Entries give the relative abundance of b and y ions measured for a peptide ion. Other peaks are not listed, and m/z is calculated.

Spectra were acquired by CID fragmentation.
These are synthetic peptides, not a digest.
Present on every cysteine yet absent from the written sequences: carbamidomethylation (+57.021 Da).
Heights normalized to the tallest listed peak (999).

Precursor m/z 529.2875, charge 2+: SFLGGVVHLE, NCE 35
235.1077	440	b2
261.1445	40	y2
327.1845	10	y6++
348.1918	260	b3
398.2034	160	y3
399.2189	30	b8++
405.2133	90	b4
412.2372	400	y8++
455.7609	100	b9++
462.2347	40	b5
485.7715	70	y9++
497.2718	330	y4
561.3031	150	b6
596.3402	80	y5
653.3617	230	y6
660.3715	80	b7
710.3832	999	y7
797.4304	70	b8
823.4672	979	y8
910.5145	70	b9

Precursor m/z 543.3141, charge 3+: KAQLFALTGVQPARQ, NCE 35
236.1373	130	y4++
300.1666	80	y5++
303.1775	40	y2
349.7008	20	y6++
374.2146	30	y3
378.2116	40	y7++
386.7394	40	b7++
428.7354	110	y8++
437.2633	40	b8++
441.2820	40	b4
465.7740	60	b9++
471.2674	999	y4
485.2774	10	y9++
515.3082	360	b10++
520.7960	40	y10++
579.3375	989	b11++
588.3504	50	b5
594.3302	10	y11++
599.3260	430	y5
627.8639	20	b12++
659.3875	50	b6
663.3824	50	b13++
698.3944	40	y6
741.4330	290	b14++
755.4158	50	y7
772.4716	80	b7
856.4636	20	y8
873.5193	70	b8
930.5407	110	b9
1029.6091	50	b10
1157.6677	40	b11

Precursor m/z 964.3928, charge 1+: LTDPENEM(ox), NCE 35
409.1388	50	y3
538.1813	20	y4
556.2613	50	b5
635.2341	999	y5
670.3043	170	b6
750.2610	380	y6
799.3469	769	b7
851.3087	20	y7